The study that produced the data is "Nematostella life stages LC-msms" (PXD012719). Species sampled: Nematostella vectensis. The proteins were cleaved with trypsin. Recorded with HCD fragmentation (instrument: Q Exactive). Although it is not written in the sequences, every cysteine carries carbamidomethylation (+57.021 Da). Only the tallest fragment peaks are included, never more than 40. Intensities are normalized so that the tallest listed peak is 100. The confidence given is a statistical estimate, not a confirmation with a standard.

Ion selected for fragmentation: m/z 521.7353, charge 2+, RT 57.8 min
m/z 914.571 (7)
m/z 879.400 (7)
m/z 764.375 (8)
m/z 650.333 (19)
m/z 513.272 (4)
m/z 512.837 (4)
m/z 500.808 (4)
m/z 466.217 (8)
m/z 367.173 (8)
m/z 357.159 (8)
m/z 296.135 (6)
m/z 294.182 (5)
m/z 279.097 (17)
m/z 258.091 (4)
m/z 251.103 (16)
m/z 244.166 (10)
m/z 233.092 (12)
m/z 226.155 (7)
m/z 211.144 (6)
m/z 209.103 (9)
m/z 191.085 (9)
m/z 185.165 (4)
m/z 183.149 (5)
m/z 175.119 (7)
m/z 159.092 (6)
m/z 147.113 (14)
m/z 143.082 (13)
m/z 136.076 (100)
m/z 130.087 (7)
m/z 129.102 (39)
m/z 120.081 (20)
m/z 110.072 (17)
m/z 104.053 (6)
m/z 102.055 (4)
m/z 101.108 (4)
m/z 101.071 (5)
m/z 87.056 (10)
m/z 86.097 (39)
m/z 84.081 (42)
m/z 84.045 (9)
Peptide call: YDNPCVFK
Est. probability: 0.99
Molecular formula: C47H67N11O14S | Intensity explained: 61% | Cleavages seen: 5 of 7 | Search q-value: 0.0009 | From protein: Kazal-like domain-containing protein (NEMVEDRAFT_v1g205537, A7S1Y8) | Peptide ends: one end was not made by the enzyme
Peak labels: [(147.11, "y1"), (294.18, "y2"), (650.33, "y5"), (764.38, "y6"), (879.40, "y7"), (279.10, "b2"), (129.10, "y1-H2O"), (130.09, "y1-NH3"), (251.10, "a2"), (258.09, "internal PC"), (357.16, "internal PCV"), (84.08, "imm. K-NH3"), (87.06, "imm. N"), (101.11, "imm. K"), (120.08, "imm. F"), (136.08, "imm. Y")]